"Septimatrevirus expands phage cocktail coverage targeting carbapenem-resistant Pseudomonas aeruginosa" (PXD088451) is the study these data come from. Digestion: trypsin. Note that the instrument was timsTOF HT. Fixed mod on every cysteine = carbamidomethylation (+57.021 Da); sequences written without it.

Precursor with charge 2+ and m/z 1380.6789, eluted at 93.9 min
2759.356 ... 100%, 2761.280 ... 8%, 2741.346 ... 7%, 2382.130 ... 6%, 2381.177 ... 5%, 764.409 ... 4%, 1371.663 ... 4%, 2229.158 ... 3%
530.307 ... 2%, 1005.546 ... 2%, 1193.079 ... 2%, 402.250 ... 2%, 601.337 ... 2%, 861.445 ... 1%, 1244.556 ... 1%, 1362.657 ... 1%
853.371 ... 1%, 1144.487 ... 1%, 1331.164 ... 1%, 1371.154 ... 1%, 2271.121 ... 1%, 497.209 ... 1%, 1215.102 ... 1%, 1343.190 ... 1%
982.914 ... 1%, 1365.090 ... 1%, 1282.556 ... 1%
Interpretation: FDAYQLDYQVNDGLLLQYAQGGLR (prob. 90%)
Modifications: none; Formula: C125H186N32O39; Theoretical neutral mass: 2759.3555 Da; Explained intensity: 11%; Measured neutral mass: 2759.343 Da
What each peak is: y4 (402.250) | b4 (497.209) | y5 (530.307) | y6 (601.337) | y7 (764.409) | b7 (853.371) | y9 (1005.546) | b9 (1144.487) | parent-H2O 2+ (1371.663)